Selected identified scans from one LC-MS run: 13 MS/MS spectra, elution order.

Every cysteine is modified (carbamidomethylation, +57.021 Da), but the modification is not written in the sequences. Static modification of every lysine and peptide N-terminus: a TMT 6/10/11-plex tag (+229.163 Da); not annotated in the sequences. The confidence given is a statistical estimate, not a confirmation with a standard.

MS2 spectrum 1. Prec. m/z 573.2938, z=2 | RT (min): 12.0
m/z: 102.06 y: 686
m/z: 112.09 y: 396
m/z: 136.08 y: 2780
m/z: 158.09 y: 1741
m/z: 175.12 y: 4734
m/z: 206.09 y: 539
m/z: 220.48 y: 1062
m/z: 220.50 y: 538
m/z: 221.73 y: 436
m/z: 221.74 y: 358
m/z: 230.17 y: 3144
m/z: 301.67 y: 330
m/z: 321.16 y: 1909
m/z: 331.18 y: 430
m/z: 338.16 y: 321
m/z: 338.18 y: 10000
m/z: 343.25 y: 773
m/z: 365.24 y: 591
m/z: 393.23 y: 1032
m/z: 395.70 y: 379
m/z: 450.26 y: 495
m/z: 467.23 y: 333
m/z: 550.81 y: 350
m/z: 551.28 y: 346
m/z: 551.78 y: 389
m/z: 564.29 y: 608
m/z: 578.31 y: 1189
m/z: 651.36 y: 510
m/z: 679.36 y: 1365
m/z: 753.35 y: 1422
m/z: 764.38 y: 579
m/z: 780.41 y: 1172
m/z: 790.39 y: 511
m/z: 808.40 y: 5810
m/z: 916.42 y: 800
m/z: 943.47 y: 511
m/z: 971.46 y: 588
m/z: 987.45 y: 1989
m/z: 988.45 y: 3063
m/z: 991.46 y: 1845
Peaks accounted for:
y1 +R 175.12
y2 +Y 338.18
y3 +E 467.23
y6 +GQT 753.35
b1 +Y 393.23
b2 +G 450.26
b3 +Q 578.31
b4 +T 679.36
b5 +E 808.40
b6 +Y 971.46
y1-NH3 158.09
y2-NH3 321.16
b5-H2O 790.39
a1 365.24
a4 651.36
a5 780.41
a6 943.47
p-H2O^2+ 564.29
imm E 102.06
imm R-NH3 112.09
imm Y 136.08
tag ion 230.17
Best match: YGQTEYR
Confidence: 99%
Other possibilities: none
Mods: only the fixed ones
Intensity explained: 74%
Bonds covered: 6 of 6
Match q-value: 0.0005
Residues whose order the peaks leave open: none

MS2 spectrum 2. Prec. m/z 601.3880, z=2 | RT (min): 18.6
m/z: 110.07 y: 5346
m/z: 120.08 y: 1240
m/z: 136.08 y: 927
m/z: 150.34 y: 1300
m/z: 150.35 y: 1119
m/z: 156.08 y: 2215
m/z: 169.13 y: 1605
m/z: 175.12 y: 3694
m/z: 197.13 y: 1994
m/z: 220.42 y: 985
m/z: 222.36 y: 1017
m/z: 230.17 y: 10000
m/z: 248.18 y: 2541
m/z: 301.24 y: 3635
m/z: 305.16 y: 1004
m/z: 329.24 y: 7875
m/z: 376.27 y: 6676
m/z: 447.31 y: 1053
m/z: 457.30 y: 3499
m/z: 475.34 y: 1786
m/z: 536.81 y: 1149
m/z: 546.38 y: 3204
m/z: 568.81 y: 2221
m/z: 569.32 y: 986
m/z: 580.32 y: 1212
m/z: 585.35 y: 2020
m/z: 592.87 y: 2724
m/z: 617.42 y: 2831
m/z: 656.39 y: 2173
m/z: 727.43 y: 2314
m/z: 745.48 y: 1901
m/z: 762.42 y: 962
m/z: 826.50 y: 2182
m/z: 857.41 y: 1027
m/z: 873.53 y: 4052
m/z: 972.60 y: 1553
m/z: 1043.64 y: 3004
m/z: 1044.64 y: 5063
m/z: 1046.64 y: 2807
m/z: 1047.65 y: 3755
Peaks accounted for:
y1 +K 376.27
y2 +V 475.34
y3 +A 546.38
y4 +A 617.42
y5 +Q 745.48
y6 +Q 873.53
b1 +V 329.24
b2 +Q 457.30
b3 +Q 585.35
b4 +A 656.39
b5 +A 727.43
b6 +V 826.50
a1 301.24
p-NH3^2+ 592.87
tag ion 230.17
Best match: VQQAAVK
Confidence: 99%
Other possibilities: none
Mods: only the fixed ones
Intensity explained: 53%
Bonds covered: 6 of 6
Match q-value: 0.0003
Residues whose order the peaks leave open: none

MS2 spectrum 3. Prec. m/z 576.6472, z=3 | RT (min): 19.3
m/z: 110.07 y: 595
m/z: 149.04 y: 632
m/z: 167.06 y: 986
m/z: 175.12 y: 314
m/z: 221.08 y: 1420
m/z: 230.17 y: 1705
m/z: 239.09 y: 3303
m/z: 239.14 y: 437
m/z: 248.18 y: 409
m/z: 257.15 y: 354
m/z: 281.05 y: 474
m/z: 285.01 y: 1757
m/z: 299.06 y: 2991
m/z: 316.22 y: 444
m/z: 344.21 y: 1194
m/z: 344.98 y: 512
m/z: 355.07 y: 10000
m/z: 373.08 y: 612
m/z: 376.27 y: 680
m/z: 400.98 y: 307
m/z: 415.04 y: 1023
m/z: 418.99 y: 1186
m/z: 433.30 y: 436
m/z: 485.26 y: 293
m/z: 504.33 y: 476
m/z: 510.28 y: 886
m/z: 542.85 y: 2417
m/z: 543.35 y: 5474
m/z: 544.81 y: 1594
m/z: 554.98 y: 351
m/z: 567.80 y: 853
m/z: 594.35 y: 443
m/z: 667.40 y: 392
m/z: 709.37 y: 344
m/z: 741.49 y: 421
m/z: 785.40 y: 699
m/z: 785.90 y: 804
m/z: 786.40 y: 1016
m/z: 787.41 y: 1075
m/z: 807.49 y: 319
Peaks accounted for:
y1 +K 376.27
y3 +MS 594.35
y4 +D 709.37
b5^2+ 510.28
b6^2+ +D 567.80
tag ion 230.17
Best match: GMKEDDMSK
Confidence: 90%
Other possibilities: none
Mods: only the fixed ones
Intensity explained: 10%
Bonds covered: 3 of 8
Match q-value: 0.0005
Residues whose order the peaks leave open: G1-D5, M7-S8

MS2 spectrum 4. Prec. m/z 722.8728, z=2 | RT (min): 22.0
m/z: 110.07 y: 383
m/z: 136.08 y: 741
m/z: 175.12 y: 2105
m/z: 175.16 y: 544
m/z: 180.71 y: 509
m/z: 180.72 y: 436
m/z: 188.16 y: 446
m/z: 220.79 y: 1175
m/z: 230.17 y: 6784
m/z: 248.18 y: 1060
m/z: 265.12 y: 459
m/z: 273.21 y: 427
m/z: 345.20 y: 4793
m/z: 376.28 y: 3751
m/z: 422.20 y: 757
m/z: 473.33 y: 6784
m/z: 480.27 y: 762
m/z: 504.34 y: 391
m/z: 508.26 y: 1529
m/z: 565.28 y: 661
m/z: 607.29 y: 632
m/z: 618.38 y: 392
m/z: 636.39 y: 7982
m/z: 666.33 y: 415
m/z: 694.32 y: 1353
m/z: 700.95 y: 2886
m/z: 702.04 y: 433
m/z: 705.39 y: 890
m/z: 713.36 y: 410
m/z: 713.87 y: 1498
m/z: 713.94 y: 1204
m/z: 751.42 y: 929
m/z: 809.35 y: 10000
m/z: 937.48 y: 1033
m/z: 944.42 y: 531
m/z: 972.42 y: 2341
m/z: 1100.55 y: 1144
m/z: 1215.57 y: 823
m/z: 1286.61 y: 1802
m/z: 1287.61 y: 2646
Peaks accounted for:
y1 +K 376.28
y2 +P 473.33
y3 +Y 636.39
y4 +D 751.42
y6 +GE 937.48
y7 +Y 1100.55
b1 +D 345.20
b2 +Y 508.26
b3 +G 565.28
b4 +E 694.32
b5 +D 809.35
b6 +Y 972.42
y3-H2O 618.38
a2 480.27
a4 666.33
a6 944.42
p-H2O^2+ 713.87
imm Y 136.08
tag ion 230.17
Best match: DYGEDYPK
Confidence: 99%
Other possibilities: none
Mods: only the fixed ones
Intensity explained: 72%
Bonds covered: 7 of 7
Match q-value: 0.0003
Residues whose order the peaks leave open: none

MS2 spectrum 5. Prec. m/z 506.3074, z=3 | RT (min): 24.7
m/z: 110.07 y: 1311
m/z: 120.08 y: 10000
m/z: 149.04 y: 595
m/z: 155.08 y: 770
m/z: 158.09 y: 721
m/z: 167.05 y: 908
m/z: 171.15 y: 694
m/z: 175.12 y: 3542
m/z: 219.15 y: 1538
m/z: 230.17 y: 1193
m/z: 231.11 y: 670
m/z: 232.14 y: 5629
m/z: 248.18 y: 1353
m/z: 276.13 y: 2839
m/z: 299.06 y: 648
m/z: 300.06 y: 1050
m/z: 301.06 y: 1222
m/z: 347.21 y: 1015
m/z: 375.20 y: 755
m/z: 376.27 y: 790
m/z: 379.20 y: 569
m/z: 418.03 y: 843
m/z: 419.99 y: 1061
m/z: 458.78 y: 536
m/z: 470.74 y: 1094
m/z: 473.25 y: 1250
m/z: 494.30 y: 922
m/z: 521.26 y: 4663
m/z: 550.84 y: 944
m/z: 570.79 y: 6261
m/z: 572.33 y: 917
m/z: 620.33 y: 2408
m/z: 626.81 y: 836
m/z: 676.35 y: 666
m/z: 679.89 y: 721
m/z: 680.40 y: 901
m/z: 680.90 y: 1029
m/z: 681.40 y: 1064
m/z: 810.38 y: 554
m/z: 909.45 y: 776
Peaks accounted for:
y1 +R 175.12
b4^2+ 458.78
b5^2+ +A 494.30
b6^2+ +I 550.84
y1-NH3 158.09
tag ion 230.17
Best match: KEAEAILER
Confidence: 90%
Other possibilities: none
Mods: only the fixed ones
Intensity explained: 12%
Bonds covered: 4 of 8
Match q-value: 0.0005
Residues whose order the peaks leave open: K1-E4, L7-E8

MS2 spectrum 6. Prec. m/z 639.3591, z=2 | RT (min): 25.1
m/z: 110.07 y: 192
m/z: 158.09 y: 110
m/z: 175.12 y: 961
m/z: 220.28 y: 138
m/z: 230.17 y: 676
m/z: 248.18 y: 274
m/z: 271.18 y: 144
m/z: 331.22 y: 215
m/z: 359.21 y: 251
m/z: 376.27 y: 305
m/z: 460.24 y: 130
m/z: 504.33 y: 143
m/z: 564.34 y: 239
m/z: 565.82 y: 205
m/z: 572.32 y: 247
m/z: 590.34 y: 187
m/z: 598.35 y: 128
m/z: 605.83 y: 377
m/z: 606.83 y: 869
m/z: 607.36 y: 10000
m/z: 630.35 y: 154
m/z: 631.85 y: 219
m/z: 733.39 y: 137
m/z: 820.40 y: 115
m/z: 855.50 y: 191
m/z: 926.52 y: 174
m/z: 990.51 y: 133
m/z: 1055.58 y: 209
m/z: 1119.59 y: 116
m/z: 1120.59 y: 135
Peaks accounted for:
y1 +R 175.12
b1 +E 359.21
b5 820.40
b7 +VA 990.51
y1-NH3 158.09
y2-NH3 271.18
y8-CH4SO 855.50
b7-CH4SO 926.52
a1 331.22
p-CH4SO^2+ 607.36
p-H2O^2+ 630.35
tag ion 230.17
Best match: EM(+15.99)LSNVAIR
Confidence: 90%
Other possibilities: none
Mods: oxidation on M2
Intensity explained: 76%
Bonds covered: 4 of 8
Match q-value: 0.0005
Residues whose order the peaks leave open: M2-N5, V6-A7

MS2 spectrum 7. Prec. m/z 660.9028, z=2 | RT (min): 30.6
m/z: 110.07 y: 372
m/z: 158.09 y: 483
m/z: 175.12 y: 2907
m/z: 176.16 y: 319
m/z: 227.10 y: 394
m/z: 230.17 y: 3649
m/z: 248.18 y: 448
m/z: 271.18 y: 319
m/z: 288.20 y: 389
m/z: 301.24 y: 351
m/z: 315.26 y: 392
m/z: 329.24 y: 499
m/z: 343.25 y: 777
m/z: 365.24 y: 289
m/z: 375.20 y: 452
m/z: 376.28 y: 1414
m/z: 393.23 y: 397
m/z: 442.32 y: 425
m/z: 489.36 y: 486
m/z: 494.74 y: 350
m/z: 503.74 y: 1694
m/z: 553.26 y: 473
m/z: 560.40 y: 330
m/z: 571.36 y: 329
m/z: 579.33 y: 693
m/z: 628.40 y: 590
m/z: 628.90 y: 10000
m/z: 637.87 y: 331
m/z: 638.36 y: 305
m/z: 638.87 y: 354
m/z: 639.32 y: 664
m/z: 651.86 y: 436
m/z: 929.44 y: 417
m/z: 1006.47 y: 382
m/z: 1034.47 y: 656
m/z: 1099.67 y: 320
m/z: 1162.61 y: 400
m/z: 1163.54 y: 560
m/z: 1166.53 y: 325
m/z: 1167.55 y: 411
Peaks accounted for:
y1 +K 376.28
y2 +L 489.36
b1 +L 343.25
b2 +V 442.32
b3 +E 571.36
a1 315.26
p-CH4SO^2+ 628.90
tag ion 230.17
Best match: LVEM(+15.99)NLK
Confidence: 90%
Other possibilities: none
Mods: oxidation on M4
Intensity explained: 50%
Bonds covered: 5 of 6
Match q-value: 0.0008
Residues whose order the peaks leave open: M4-N5

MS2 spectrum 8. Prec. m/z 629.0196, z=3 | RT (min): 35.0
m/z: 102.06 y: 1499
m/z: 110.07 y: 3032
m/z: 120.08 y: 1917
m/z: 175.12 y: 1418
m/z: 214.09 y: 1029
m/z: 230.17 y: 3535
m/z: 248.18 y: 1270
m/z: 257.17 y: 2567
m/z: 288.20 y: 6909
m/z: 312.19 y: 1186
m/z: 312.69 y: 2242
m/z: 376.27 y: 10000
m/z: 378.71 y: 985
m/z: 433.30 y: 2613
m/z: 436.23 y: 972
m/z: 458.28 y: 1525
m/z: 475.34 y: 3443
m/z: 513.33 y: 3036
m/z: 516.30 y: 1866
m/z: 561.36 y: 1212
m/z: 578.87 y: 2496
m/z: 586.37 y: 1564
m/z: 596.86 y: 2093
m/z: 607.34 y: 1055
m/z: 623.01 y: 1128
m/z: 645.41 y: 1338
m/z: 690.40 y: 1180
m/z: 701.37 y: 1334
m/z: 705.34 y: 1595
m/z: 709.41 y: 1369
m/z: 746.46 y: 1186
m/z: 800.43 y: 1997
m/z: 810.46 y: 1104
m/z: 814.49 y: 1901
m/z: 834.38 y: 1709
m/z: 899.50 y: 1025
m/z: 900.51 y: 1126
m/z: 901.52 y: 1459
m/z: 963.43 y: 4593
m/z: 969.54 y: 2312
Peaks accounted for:
y1 +K 376.27
y2 +H 513.33
y2^2+ 257.17
y4^2+ +DQ 378.71
y5^2+ +D 436.23
b4 586.37
b6 +ID 814.49
b7 +S 901.52
y3-NH3^2+ 312.69
p-H2O^3+ 623.01
imm H 110.07
tag ion 230.17
Best match: LSVGIDSIDDQHK
Confidence: 99%
Other possibilities: none
Mods: only the fixed ones
Intensity explained: 38%
Bonds covered: 7 of 12
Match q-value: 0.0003
Residues whose order the peaks leave open: L1-G4, I5-D6, D10-Q11
Likely also present: EVGDAVVFM(+15.99)EQGK, 3+, precursor 628.34. Ions: y2 433.30, b2 458.28, y3 561.36, y4 690.40, b5 701.37, b6 800.43, b7 899.50

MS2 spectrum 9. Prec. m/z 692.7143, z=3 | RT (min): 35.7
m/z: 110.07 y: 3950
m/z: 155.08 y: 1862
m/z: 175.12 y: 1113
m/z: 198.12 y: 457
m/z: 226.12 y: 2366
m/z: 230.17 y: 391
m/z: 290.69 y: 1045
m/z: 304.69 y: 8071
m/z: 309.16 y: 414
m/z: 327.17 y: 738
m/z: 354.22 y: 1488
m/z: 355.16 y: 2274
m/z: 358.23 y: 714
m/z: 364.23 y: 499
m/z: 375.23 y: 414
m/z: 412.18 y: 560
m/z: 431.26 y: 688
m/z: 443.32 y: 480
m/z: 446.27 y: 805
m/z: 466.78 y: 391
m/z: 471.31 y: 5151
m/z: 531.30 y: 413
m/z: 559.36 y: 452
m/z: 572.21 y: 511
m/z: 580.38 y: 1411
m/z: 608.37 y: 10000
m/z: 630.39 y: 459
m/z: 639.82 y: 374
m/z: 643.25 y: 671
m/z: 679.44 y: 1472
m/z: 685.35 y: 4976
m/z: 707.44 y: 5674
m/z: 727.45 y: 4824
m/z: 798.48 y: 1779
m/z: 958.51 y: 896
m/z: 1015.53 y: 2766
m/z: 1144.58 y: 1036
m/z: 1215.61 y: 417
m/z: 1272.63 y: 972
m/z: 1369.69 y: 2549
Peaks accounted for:
y1 +R 175.12
y3 +SL 375.23
y4 +A 446.27
y5 +I 559.36
y6 +A 630.39
y7 +P 727.45
y7^2+ 364.23
y8 +A 798.48
y9 +C 958.51
y10 +G 1015.53
y11 +E 1144.58
y12 +A 1215.61
y13 +G 1272.63
y14 +P 1369.69
y14^2+ 685.35
b2 +GA 358.23
b3 +L 471.31
b4 +H 608.37
b4^2+ 304.69
b5 +V 707.44
b5^2+ 354.22
b7^2+ +PG 431.26
b8^2+ +A 466.78
b9^2+ +E 531.30
b11^2+ +GC 639.82
a3 443.32
a4 580.38
a5 679.44
internal PG 155.08
internal PGA 226.12
internal PGAE 355.16
internal PGAEG 412.18
internal PGAEGC 572.21
imm H 110.07
tag ion 230.17
Best match: GALHVPGAEGCAPAIASLR
Confidence: 99%
Other possibilities: none
Mods: only the fixed ones
Intensity explained: 96%
Bonds covered: 16 of 18
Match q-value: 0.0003
Residues whose order the peaks leave open: G1-A2, S17-L18

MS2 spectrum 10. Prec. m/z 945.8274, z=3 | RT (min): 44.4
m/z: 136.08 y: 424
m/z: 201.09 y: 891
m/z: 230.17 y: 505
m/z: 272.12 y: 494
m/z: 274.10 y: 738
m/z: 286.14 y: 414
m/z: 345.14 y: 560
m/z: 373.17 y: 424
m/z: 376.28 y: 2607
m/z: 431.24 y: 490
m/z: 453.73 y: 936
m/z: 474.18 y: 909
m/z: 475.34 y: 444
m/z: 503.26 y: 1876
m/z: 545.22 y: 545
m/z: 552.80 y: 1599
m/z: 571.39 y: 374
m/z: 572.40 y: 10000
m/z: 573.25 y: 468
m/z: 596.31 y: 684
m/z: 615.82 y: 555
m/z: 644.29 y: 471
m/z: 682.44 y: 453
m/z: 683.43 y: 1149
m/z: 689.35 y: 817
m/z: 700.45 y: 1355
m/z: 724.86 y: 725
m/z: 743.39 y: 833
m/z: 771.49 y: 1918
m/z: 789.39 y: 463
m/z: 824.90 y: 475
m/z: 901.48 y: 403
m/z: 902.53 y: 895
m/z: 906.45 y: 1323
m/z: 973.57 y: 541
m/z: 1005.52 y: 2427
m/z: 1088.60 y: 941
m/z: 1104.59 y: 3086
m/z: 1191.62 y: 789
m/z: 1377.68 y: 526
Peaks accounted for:
y1 +K 376.28
y2 +V 475.34
y3 +P 572.40
y4 +Q 700.45
y5 +A 771.49
y6 +M 902.53
y7 +A 973.57
y8 +D 1088.60
b2 +NS 431.24
b5 +PSQ 743.39
b6 +Y 906.45
b7 +V 1005.52
b8 +V 1104.59
b9 +S 1191.62
b11 +GE 1377.68
y4-H2O 682.44
y4-NH3 683.43
internal EA 201.09
internal SPS 272.12
internal SGE 274.10
internal AVD 286.14
internal SGEA 345.14
internal VSGE 373.17
imm Y 136.08
tag ion 230.17
Best match: NSPSQYVVSGEAEAVDAMAQPVK
Confidence: 99%
Other possibilities: none
Mods: only the fixed ones
Intensity explained: 75%
Bonds covered: 15 of 22
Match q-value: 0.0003
Residues whose order the peaks leave open: N1-S2, P3-Q5, G10-E11, A12-V15

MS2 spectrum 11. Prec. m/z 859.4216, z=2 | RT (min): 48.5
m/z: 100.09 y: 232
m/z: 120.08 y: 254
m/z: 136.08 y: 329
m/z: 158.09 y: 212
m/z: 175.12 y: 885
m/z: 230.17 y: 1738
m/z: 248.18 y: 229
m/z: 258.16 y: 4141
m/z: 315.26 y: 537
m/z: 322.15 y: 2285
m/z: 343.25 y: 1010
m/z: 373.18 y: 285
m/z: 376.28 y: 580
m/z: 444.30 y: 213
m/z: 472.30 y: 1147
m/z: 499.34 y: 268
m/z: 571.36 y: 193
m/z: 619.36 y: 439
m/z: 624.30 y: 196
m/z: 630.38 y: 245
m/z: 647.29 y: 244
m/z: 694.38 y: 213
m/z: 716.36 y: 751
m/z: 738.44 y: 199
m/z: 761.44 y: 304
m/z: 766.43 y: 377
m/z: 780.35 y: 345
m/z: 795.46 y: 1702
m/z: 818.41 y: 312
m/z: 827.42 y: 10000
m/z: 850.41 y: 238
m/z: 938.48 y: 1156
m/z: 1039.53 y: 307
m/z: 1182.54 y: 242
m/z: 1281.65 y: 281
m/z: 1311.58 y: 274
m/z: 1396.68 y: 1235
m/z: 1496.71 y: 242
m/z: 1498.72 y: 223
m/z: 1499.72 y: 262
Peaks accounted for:
y1 +R 175.12
y2 +M(+15.99) 322.15
y6 780.35
b1 +L 343.25
b2 +E 472.30
b3 +F 619.36
b4 +F 766.43
b6 +GD 938.48
b7 +T 1039.53
b9 +LE 1281.65
b10 +D 1396.68
y1-NH3 158.09
y2-CH4SO 258.16
y3-CH4SO 373.18
y6-CH4SO 716.36
y10-CH4SO 1182.54
y11-CH4SO 1311.58
a1 315.26
a2 444.30
a4 738.44
p-CH4SO^2+ 827.42
p-H2O^2+ 850.41
imm F 120.08
tag ion 230.17
Best match: LEFFGDTLEDM(+15.99)R
Confidence: 99%
Other possibilities: none
Mods: oxidation on M11
Intensity explained: 83%
Bonds covered: 9 of 11
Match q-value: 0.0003
Residues whose order the peaks leave open: G5-D6, L8-E9

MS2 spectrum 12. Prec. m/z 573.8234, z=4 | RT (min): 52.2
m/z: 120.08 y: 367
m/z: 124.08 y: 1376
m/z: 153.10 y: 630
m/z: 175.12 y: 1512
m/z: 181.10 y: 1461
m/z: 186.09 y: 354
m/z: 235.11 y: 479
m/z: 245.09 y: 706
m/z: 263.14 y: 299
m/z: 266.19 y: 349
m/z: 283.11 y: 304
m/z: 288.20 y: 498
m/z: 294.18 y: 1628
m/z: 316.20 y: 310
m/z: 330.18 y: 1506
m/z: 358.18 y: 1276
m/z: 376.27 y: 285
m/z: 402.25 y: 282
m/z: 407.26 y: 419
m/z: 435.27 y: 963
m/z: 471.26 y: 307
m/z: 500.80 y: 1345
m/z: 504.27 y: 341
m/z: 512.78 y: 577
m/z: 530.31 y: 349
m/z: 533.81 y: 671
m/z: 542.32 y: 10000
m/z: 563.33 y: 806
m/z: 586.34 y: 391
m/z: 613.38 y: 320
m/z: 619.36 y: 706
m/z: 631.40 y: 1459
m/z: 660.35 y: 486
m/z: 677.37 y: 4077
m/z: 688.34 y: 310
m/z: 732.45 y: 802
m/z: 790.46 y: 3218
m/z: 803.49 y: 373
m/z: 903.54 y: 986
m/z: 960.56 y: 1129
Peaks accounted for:
y1 +K 376.27
y4 +PGT 631.40
y4^2+ 316.20
b3 +FLE 619.36
b4 +L 732.45
b5 +A 803.49
y4-H2O 613.38
imm F 120.08
Best match: FLELAGQAAEGVVM(+15.99)PGTK
Confidence: 90%
Other possibilities: none
Mods: oxidation on M14
Intensity explained: 11%
Bonds covered: 5 of 17
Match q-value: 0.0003
Residues whose order the peaks leave open: F1-E3, G6-M14, P15-T17

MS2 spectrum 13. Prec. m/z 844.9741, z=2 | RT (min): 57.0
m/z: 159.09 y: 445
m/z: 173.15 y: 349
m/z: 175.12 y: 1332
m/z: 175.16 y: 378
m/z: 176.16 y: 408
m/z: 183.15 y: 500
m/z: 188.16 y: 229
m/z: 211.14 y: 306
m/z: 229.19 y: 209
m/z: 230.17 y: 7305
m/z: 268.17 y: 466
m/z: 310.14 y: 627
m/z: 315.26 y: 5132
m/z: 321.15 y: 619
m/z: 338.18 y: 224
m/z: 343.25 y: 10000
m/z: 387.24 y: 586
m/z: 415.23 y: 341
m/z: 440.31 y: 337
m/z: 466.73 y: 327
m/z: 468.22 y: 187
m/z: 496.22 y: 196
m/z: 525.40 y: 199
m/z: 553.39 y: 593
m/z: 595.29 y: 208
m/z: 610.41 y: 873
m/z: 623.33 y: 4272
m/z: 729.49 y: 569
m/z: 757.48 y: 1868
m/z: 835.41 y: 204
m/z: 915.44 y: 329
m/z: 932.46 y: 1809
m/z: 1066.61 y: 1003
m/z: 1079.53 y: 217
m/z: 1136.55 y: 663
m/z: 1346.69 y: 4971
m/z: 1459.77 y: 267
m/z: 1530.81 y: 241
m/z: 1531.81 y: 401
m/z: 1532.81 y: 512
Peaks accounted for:
y1 +R 175.12
y2 +Y 338.18
y4 +WV 623.33
y6 +PD 835.41
y7 +P 932.46
y7^2+ 466.73
y8 +F 1079.53
y9 +G 1136.55
y11 +PL 1346.69
b1 +L 343.25
b2 +P 440.31
b3 +L 553.39
b4 +G 610.41
b5 +F 757.48
b8 +PPD 1066.61
y2-NH3 321.15
y7-NH3 915.44
a1 315.26
a3 525.40
a5 729.49
internal PL-CO 183.15
internal PL 211.14
internal PLG 268.17
internal PPD 310.14
internal PLGF 415.23
internal PPDW 496.22
internal PPDWV 595.29
imm W 159.09
tag ion 230.17
Best match: LPLGFPPDWVYR
Confidence: 99%
Other possibilities: none
Mods: only the fixed ones
Intensity explained: 92%
Bonds covered: 9 of 11
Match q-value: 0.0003
Residues whose order the peaks leave open: P7-D8, W9-V10

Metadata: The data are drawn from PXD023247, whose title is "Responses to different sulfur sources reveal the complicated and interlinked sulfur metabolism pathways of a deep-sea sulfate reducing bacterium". Species of origin: Oceanidesulfovibrio marinus. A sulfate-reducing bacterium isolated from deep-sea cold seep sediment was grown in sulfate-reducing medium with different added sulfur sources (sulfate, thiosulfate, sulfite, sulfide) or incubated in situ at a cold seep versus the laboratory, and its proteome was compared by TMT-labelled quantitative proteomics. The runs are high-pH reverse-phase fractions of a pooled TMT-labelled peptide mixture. Conditions of this sample: run type: fraction series; strain: CS1; material: cells. Cleaved with trypsin. Spectra from Q Exactive Plus, fragmentation method HCD.